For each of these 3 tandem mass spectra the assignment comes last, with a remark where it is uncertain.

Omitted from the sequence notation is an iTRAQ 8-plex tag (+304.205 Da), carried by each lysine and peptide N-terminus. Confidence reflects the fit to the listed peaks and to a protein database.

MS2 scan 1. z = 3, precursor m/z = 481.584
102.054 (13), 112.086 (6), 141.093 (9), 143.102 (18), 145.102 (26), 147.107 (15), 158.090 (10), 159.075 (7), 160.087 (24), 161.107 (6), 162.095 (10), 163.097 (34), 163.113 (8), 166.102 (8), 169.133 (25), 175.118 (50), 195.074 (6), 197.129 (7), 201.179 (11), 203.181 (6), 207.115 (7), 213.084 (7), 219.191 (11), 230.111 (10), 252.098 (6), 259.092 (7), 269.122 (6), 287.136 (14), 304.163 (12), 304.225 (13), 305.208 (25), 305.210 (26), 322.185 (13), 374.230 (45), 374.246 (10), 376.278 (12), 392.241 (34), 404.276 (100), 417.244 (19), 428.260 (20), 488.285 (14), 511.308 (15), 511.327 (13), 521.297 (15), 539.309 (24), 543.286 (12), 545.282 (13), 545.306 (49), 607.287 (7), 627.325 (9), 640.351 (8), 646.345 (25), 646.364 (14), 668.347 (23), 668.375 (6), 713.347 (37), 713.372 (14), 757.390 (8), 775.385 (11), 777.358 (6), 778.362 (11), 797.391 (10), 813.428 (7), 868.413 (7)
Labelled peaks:
175.12  y1
304.16  y2
417.24  y3
488.29  y4
545.31  y5
646.35  y6
775.39  y7
392.24  b1
539.31  b2
668.35  b3
797.39  b4
158.09  y1-NH3
287.14  y2-NH3
757.39  y7-H2O
521.30  b2-H2O
511.33  a2
640.35  a3
230.11  int(TGA)
102.05  imm. E
112.09  imm. R-NH3
305.21  tag ion
Candidate sequences:
1) SFEETGAIER (0.99)
Calculated mass: 1441.7356 Da | Protein's organism: Thermococcus eurythermalis | Measured neutral mass: 1441.730 Da

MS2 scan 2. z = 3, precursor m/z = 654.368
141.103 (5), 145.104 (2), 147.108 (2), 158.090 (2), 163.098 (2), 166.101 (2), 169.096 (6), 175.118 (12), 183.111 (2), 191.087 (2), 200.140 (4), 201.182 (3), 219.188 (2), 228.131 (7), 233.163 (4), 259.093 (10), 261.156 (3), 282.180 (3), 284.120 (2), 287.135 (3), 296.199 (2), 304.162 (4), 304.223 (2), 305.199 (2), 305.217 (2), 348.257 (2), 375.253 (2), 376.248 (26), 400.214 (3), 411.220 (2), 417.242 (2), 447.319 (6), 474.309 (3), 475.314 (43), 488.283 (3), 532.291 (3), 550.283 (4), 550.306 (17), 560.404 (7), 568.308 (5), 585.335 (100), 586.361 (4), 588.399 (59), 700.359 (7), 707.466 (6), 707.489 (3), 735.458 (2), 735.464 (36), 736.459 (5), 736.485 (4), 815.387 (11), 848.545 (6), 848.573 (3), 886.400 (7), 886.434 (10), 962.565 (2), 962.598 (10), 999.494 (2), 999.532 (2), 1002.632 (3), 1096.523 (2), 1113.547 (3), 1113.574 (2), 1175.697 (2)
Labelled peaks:
175.12  y1
304.16  y2
417.24  y3
488.28  y4
585.34  y5
700.36  y6
815.39  y7
886.43  y8
999.49  y9
1113.55  y10
376.25  b1
475.31  b2
588.40  b3
735.46  b4
848.55  b5
962.60  b6
158.09  y1-NH3
287.14  y2-NH3
400.21  y3-NH3
568.31  y5-NH3
1096.52  y10-NH3
348.26  a1
447.32  a2
560.40  a3
141.10  int(PA-CO)
169.10  int(PA)
200.14  int(LN-CO)
228.13  int(LN)
233.16  int(LF-CO)
261.16  int(LF)
282.18  int(PAI)
284.12  int(DPA)
411.22  int(PAIE)
Candidate sequences:
1) AVLFLNLADDPAIER (0.99)
Calculated mass: 1960.0936 Da | Protein's organism: Thermococcus eurythermalis | Measured neutral mass: 1960.082 Da

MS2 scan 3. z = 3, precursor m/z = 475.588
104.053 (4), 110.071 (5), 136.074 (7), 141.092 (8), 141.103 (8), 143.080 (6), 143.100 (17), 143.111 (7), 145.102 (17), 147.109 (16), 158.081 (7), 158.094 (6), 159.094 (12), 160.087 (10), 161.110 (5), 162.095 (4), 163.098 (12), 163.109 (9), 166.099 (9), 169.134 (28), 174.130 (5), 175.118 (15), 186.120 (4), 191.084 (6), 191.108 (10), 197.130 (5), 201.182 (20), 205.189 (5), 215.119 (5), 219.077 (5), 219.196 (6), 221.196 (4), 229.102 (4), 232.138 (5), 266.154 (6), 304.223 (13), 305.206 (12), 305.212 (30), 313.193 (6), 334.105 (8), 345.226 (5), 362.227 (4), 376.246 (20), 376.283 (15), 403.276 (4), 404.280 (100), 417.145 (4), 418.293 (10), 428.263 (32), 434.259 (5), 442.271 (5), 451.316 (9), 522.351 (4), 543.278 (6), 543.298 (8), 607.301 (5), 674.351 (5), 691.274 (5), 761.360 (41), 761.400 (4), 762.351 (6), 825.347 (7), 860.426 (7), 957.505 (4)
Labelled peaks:
175.12  y1
232.14  y2
345.23  y3
825.35  y7
404.28  b1
158.09  y1-NH3
761.36  y7-CH4SO
860.43  y8-CH4SO
376.28  a1
334.11  int(SMD)
104.05  imm. M
305.21  tag ion
Candidate sequences:
1) VPVSMDM[Oxidation]LGR (0.65)
2) VPVSM[Oxidation]DMLGR (0.30)
The peaks do not settle the modification site.
Protein's organism: Thermococcus eurythermalis | Measured neutral mass: 1423.742 Da

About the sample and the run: The origin of the sample is Thermococcus eurythermalis. Quantitative proteomics of the hyperthermophilic, piezophilic archaeon Thermococcus eurythermalis A501 under extreme stresses, here high hydrostatic pressure. Cells grown at 40 MPa (at 85°C and 95°C) were compared with the optimal condition (85°C, pH 7, 2.3% NaCl, 10 MPa), using quadruplicate cultures and 8-plex iTRAQ labelling. Cells lysed in urea/thiourea/CHAPS, reduced, alkylated, acetone precipitated, trypsin digested, 8-plex iTRAQ labelled, pooled, SCX fractionated into 20 fractions; nano-LC C18 35 min gradient, TripleTOF 5600 IDA. Sample conditions: strain: A501; material: cells; medium: Thermococcales rich medium; genome: CP008887-CP008888. Enzymatic digestion was performed using trypsin. Measurements were performed with TripleTOF 5600 as the instrument.